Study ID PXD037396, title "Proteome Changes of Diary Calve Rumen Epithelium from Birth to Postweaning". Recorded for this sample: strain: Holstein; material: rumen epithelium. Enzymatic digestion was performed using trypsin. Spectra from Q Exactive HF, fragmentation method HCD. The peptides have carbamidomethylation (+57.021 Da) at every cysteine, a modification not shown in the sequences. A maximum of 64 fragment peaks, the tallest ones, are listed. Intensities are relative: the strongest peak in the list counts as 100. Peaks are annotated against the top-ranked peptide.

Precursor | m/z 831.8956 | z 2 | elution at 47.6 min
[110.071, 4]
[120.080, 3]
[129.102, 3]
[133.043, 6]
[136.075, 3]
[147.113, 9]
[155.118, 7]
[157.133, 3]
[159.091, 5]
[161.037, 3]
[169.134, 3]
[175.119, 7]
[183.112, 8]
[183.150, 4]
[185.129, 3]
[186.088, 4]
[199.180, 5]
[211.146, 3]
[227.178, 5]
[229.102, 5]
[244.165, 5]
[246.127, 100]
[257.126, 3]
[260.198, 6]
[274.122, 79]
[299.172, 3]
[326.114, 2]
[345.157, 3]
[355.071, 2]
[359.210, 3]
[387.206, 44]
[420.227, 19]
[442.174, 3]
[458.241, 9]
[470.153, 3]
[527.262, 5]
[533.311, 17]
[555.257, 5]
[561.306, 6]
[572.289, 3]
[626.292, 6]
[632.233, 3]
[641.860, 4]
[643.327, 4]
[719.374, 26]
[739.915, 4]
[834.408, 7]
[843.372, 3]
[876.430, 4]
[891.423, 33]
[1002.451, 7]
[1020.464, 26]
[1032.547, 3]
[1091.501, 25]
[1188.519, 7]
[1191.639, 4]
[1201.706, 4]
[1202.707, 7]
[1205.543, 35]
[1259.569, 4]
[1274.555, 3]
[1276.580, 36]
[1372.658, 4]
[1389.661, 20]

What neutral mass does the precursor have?
Multiplying (m/z − 1.00728) by 2 gives a neutral mass of 1661.777 Da.

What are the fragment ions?
129.102 y1-H2O | 133.043 a1 | 147.113 y1 | 157.133 internal LA-CO | 185.129 internal LA | 186.088 internal AN | 246.127 a2 | 257.126 internal ANA | 260.198 y2 | 274.122 b2 | 299.172 internal LAN | 359.210 a3 | 387.206 b3 | 420.227 y3 | 458.241 b4 | 533.311 y4 | 555.257 b5-NH3 | 572.289 b5 | 626.292 b6-NH3 | 643.327 b6 | 719.374 y6 | 834.408 y7 | 891.423 y8 | 1002.451 y9-H2O | 1020.464 y9 | 1091.501 y10 | 1188.519 y11-NH3 | 1205.543 y11 | 1276.580 y12 | 1389.661 y13

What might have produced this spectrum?
CLLANAEGDGELCIK, 0.99

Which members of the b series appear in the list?
b2, b3, b4, b5 and b6.

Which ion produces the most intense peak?
At m/z 246.127 the ion is a2, which denotes the first 2 residues (CL), charge 1+, minus CO.